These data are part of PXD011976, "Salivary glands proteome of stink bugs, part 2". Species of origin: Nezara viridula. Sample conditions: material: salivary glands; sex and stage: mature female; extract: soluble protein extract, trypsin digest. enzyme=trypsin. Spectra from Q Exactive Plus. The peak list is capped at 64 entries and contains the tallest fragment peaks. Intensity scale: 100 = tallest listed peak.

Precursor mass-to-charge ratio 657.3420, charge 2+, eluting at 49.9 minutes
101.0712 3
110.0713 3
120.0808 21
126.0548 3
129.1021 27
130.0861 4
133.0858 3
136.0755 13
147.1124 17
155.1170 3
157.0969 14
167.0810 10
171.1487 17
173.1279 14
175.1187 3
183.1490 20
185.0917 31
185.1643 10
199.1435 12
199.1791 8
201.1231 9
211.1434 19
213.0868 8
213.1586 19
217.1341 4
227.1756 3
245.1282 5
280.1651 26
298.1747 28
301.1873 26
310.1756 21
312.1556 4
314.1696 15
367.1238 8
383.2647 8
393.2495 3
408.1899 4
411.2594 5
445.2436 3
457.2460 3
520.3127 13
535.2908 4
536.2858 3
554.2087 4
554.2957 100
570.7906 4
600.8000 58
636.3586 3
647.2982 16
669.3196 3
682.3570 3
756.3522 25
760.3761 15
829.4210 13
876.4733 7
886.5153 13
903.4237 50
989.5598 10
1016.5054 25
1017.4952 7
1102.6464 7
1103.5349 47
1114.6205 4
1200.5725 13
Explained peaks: y1 +K at 147.1124, y2 +Y at 310.1756, y3 +F at 457.2460, y4 +P at 554.2957, y5 +D at 669.3196, y6 +S at 756.3522, y7 +F at 903.4237, y8 +I at 1016.5054, y9 +S at 1103.5349, y10(2+) +P at 600.8000, b2 +IP at 211.1434, b3 +S at 298.1747, b4 +I at 411.2594, b7 +FSD at 760.3761, y1-18 at 129.1021, y1-17 at 130.0861, y4-18 at 536.2858, b3-18 at 280.1651, b4-18 at 393.2495, a2 at 183.1490, a4 at 383.2647, int PS-28 at 157.0969, int PS-18 at 167.0810, int SI-28 at 173.1279, int PS at 185.0917, int SI at 201.1231, int DP at 213.0868, int PF-28 at 217.1341, int PF at 245.1282, int PFY at 408.1899, int PSIF at 445.2436, int PSIFSD at 647.2982, imm F at 120.0808, imm Y at 136.0755
Rank 1: IPSIFSDPFYK (very strong)
Modifications: none | Formula: C65H92N12O17 | Monoisotopic mass: 1312.6703 Da | Error: -0.7 ppm | Share of listed intensity explained: 73% | Organism: Nezara viridula | Precursor neutral mass: 1312.669 Da | Stretches of unproven order: none